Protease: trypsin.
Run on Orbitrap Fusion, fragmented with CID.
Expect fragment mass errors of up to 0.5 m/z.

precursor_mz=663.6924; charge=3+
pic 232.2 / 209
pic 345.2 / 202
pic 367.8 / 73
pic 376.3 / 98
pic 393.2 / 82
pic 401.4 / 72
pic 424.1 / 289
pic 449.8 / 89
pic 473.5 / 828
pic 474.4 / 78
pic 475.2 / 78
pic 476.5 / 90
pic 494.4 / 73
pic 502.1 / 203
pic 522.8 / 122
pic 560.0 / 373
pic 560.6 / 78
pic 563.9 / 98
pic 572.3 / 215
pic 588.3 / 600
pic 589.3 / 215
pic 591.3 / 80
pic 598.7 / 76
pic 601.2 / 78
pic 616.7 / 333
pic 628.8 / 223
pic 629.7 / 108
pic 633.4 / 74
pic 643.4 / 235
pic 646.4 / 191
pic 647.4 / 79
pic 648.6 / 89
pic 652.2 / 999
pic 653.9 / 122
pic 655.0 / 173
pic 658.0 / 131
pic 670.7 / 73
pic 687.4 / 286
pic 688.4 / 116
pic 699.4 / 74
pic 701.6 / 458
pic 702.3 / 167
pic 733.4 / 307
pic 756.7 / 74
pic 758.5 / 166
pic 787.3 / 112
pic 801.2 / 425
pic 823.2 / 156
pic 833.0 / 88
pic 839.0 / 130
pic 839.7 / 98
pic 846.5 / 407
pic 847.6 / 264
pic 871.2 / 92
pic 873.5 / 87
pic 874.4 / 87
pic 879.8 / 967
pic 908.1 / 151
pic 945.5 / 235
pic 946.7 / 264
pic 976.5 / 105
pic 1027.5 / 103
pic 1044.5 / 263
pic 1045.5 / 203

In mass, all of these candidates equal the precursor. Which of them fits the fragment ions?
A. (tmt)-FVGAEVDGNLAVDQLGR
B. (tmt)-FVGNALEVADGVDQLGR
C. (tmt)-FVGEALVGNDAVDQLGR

The peptide is (tmt)-FVGEALVGNDAVDQLGR (C).

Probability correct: 99%
Peaks accounted for:
652.2 b11 2+
879.8 b15 2+
473.5 b7 2+ or y4
588.3 y5
701.6 b12 2+
846.5 b6
616.7 b10 2+
733.4 b5
687.4 y6
847.6 b6 isotope
1044.5 y10
945.5 b7
628.8 y12 2+
572.3 y11 2+
589.3 y5 isotope
232.2 y2
1045.5 y10 isotope
502.1 b8 2+
345.2 y3
758.5 y7
823.2 b14 2+
908.1 b16 2+
658.0 precursor-H2O 3+
522.8 y10 2+
688.4 y6 isotope
873.5 y8
494.4 y9 2+